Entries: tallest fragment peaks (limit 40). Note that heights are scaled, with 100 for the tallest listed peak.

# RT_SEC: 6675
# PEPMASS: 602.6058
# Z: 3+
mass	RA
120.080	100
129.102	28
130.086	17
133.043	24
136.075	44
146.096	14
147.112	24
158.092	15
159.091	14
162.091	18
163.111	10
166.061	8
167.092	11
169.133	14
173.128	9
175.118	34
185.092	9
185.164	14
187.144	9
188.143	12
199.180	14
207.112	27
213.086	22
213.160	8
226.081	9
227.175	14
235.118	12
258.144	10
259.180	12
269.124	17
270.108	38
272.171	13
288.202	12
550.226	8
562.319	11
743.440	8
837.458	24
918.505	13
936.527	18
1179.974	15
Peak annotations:
y1: 147.11
y5: 562.32
b2: 213.09
b3: 270.11
y1-H2O: 129.10
y1-NH3: 130.09
y2-NH3: 258.14
a2: 185.09
F immonium: 120.08
C(cam) immonium: 133.04
Y immonium: 136.08
Call: (+26)-DAGYEFDIC(cam)FTSVQK
Assignment confidence: 0.40
Precursor neutral mass: 1804.796 Da

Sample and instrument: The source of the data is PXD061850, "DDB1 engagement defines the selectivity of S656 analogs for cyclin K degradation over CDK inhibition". Sample from Homo sapiens. The proteins were cleaved with trypsin. The mass spectrometer used was Q Exactive HF, with HCD as the fragmentation method.